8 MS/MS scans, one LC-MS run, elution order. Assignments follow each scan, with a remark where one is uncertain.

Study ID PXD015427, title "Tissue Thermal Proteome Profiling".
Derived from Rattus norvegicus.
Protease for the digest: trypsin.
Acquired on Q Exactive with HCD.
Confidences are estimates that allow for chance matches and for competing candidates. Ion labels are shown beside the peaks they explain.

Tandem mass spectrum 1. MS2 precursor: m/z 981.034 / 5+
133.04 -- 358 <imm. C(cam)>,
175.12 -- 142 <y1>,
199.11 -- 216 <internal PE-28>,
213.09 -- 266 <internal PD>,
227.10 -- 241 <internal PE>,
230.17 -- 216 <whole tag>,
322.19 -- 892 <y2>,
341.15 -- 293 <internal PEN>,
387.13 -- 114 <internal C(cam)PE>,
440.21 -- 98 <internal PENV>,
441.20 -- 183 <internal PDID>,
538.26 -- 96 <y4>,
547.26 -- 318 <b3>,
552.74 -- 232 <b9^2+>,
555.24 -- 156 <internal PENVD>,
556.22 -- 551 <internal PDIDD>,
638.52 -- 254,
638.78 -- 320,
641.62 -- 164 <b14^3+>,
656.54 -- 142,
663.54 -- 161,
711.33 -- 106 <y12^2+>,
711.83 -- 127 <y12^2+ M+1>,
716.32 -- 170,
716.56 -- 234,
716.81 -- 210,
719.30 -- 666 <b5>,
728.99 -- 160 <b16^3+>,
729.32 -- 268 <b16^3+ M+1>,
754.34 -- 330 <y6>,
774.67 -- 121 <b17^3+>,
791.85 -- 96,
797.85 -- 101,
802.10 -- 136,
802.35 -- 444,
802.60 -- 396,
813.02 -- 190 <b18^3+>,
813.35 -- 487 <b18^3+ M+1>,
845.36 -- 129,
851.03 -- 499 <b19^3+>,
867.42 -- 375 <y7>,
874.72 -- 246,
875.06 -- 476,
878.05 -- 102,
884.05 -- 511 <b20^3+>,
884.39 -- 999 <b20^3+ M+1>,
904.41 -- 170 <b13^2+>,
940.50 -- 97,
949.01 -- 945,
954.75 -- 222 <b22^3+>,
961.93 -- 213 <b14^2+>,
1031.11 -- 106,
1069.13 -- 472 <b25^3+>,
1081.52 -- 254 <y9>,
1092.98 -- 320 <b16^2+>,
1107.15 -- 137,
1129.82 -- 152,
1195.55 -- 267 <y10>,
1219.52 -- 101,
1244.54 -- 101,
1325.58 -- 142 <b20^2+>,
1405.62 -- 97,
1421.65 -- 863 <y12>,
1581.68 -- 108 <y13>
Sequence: (tmt)-DSDGDGRGDAC(cam)K(tmt)DDFDHDNVPDIDDIC(cam)PENVDISETDFR as its M+2 isotope
Confidence: secure, 98%
Other possibilities: -
Elemental formula: C195[13C]8H306N54[15N]2O81S2
Intensity explained: 70%
Protein match: Thrombospondin-1 (Thbs1, A0A0G2JV24)

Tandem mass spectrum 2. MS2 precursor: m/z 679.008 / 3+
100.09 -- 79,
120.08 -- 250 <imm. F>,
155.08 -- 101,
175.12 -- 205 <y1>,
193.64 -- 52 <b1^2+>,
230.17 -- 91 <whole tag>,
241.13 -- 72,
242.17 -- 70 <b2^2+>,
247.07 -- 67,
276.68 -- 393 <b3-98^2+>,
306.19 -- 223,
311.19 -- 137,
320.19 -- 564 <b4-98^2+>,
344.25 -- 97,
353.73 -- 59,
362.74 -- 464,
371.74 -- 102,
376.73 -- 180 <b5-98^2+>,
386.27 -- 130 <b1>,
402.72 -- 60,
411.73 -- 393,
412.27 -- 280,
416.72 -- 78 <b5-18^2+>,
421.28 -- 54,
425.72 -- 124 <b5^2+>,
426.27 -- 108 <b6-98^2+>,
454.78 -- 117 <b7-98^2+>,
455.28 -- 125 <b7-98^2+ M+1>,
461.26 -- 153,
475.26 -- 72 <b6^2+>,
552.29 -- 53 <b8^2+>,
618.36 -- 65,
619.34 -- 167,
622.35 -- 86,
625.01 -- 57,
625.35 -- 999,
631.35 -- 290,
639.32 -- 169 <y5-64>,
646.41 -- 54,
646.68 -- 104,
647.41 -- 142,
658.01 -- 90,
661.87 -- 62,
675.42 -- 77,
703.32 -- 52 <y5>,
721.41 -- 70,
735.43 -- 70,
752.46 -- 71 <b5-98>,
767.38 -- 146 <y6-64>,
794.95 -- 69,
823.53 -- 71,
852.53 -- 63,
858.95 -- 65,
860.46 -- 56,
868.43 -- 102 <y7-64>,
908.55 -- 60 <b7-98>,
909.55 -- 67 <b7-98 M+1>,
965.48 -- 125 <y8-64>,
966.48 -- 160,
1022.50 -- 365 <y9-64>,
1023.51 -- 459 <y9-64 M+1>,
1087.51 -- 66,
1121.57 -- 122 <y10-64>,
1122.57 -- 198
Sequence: (tmt)-RPS(ph)SLVGPTQSFFM(ox)R
Confidence: probable, 90%
Other possibilities: (tmt)-RPSS(ph)LVGPTQSFFM(ox)R (outside chance, 10%)
Elemental formula: C84[13C]4H141N23[15N]O27PS
Intensity explained: 45%
Protein match: Membrane spanning 4-domains A1 (Ms4a1, D4A4Y3)

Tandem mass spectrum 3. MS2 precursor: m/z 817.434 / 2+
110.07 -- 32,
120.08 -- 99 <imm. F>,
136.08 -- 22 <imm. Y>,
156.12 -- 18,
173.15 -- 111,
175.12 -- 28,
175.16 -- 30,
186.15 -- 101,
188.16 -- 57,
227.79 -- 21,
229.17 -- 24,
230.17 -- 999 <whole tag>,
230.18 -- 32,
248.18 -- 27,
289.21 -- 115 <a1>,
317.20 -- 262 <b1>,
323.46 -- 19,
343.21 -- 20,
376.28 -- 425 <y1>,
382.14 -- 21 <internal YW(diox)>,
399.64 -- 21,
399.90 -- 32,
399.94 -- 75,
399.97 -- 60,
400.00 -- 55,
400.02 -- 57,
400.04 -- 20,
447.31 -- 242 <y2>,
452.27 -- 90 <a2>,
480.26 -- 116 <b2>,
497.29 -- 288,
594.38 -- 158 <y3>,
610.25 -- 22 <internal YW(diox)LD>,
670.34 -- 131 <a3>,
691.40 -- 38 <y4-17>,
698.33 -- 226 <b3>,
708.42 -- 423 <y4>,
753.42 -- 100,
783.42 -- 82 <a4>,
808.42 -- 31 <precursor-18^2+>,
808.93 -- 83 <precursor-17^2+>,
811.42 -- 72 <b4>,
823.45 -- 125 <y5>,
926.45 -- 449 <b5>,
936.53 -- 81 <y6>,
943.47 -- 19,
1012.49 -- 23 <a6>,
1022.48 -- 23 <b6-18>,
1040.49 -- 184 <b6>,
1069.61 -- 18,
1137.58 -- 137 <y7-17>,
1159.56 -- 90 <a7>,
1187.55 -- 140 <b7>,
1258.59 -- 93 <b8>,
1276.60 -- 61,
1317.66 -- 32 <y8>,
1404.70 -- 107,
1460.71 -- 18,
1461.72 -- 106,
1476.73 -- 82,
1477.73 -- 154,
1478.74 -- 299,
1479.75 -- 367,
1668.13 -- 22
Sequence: (tmt)-SYW(diox)LDNFAK(tmt)
Confidence: probable, 90%
Other possibilities: -
Elemental formula: C71[13C]8H114N14[15N]2O21
Intensity explained: 67%
Protein match: Mitochondrial adenyl nucleotide antiporter SLC25A24 (Slc25a24, B1WC67)

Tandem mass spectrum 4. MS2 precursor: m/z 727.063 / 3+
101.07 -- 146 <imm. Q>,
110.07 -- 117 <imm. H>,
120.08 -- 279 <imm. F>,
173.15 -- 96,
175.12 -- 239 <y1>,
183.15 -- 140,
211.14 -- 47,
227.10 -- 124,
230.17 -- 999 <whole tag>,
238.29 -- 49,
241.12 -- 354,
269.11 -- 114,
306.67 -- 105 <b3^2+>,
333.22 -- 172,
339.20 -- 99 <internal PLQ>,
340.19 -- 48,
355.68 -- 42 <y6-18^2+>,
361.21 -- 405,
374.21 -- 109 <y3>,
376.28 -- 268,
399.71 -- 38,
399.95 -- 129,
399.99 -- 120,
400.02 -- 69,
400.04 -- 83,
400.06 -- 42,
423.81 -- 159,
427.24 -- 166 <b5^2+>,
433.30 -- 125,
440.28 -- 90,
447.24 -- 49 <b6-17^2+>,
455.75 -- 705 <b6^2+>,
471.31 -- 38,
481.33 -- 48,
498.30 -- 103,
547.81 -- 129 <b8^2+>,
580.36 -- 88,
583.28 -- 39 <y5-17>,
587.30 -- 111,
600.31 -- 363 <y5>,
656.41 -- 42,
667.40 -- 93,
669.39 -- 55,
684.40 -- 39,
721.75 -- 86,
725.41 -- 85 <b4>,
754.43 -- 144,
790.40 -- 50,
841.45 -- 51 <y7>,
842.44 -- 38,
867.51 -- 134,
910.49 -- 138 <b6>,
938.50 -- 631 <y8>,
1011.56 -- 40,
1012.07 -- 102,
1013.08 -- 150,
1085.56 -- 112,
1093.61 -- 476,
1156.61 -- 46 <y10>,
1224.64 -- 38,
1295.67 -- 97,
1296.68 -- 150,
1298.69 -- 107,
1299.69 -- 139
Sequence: (tmt)-H(ox)QTLQGLAFPLQPEAQR
Confidence: favoured, 70%
Other possibilities: -

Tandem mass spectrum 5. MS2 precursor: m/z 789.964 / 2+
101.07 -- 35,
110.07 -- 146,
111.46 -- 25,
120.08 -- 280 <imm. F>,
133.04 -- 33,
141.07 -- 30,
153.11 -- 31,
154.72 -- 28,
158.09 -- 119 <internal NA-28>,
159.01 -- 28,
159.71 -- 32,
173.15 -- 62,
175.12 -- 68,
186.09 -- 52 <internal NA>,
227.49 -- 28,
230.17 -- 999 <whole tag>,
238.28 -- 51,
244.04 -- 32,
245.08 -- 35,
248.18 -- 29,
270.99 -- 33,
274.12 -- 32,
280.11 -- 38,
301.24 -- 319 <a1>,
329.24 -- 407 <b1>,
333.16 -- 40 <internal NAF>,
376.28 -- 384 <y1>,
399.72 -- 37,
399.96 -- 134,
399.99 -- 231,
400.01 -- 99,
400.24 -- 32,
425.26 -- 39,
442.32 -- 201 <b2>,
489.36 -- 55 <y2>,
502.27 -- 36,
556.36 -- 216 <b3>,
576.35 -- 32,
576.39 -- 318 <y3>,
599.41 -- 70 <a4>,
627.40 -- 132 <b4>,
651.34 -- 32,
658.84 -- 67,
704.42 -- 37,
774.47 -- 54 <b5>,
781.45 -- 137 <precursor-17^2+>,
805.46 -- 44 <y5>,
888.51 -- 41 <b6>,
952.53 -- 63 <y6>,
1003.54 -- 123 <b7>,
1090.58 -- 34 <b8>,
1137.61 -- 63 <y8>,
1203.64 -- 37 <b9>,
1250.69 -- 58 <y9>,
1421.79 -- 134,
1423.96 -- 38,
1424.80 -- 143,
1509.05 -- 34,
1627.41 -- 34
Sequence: (tmt)-VINAFNDSLK(tmt)
Confidence: favoured, 75%
Other possibilities: -

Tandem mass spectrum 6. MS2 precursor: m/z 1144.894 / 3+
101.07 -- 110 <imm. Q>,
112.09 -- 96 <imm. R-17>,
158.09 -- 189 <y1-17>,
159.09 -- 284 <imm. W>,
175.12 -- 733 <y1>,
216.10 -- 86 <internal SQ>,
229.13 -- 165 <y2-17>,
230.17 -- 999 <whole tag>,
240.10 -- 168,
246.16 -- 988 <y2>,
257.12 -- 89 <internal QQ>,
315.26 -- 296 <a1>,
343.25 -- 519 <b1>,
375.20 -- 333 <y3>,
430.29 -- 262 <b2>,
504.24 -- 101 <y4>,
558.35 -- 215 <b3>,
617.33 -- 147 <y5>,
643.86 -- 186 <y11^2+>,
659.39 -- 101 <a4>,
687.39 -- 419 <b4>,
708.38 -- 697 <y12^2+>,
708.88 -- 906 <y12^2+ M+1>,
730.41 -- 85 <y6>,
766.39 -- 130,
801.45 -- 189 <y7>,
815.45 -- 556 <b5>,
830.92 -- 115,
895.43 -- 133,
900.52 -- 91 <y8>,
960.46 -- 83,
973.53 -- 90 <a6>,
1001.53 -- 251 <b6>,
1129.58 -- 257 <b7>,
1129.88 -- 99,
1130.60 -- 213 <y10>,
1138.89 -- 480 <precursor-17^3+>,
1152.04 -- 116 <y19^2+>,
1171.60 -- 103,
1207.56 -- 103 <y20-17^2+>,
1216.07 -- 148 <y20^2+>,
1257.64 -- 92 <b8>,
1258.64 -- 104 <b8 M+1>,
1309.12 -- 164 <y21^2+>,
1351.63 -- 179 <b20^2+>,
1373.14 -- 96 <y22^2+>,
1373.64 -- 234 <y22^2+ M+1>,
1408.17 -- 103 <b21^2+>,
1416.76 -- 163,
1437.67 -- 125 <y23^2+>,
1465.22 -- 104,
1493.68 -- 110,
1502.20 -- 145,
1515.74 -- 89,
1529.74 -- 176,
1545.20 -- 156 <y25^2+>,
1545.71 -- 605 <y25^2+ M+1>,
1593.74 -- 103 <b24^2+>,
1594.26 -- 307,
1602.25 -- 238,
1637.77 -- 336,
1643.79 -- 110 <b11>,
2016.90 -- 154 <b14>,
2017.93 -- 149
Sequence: (tmt)-LSQEQWQQQQ(deam)EEEDERETVALLEEAR as its M+1 isotope
Confidence: uncertain, 45%
Other possibilities: (tmt)-LSQEQWQQQ(deam)QEEEDERETVALLEEAR as its M+1 isotope (outside chance, 30%); (tmt)-LSQEQWQQ(deam)QQEEEDERETVALLEEAR as its M+1 isotope (outside chance, 10%)

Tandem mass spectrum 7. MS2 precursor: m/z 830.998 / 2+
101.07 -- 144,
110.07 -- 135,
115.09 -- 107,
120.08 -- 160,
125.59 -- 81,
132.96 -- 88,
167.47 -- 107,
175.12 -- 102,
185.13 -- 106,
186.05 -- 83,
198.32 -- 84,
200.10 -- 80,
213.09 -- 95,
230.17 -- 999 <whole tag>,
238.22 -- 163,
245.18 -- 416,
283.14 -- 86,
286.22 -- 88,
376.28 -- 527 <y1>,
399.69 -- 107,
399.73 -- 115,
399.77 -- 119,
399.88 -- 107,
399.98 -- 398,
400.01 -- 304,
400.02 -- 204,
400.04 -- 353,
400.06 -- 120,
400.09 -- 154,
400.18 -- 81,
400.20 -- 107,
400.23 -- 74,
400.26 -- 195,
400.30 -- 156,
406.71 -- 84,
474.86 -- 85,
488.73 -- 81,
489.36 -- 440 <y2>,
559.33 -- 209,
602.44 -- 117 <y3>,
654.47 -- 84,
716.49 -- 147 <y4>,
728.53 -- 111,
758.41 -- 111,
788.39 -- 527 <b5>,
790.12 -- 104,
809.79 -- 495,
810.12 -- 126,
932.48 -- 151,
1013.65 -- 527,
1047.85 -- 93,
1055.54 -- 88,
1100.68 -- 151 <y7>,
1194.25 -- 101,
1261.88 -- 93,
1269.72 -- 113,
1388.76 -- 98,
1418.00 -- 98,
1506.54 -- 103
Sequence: (tmt)-SNEDLRNLIK(tmt) as its M+1 isotope
Confidence: secure, 99%
Other possibilities: -
Elemental formula: C66[13C]8H128N18[15N]2O22
Intensity explained: 27%
Protein match: Laminin subunit beta-1 (Lamb1, A0A8I5ZQ25)

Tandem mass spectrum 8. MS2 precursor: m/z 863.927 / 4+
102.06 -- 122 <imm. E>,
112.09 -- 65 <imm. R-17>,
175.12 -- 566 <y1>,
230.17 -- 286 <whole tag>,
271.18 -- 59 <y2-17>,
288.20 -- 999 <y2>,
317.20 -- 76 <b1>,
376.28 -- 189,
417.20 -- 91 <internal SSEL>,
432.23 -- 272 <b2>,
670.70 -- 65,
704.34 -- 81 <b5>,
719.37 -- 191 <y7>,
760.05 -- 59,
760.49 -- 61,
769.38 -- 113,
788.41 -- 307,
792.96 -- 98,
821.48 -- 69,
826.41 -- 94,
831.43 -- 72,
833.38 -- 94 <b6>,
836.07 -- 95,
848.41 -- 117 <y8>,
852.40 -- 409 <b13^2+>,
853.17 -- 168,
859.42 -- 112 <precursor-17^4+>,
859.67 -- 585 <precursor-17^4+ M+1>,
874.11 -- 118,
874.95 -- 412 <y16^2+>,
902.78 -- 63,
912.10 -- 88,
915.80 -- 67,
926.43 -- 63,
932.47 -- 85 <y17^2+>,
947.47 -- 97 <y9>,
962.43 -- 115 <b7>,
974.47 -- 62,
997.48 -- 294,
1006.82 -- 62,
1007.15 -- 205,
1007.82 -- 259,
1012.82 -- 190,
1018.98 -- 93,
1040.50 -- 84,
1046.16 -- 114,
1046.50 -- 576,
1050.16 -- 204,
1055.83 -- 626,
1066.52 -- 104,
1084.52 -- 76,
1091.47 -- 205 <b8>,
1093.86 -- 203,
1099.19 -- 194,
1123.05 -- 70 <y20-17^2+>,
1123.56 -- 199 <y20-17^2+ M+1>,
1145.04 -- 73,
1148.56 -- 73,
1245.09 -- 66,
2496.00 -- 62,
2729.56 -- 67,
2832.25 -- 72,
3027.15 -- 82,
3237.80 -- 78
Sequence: (tmt)-SDGTNEEEVIREDFQGLRAEVEAGSSELR as its M+1 isotope
Confidence: probable, 90%
Other possibilities: -
Elemental formula: C140[13C]4H232N41[15N]O56
Intensity explained: 48%
Protein match: Gasdermin domain containing 1 (Predicted), isoform CRA_a (Gsdmd, A6HS22)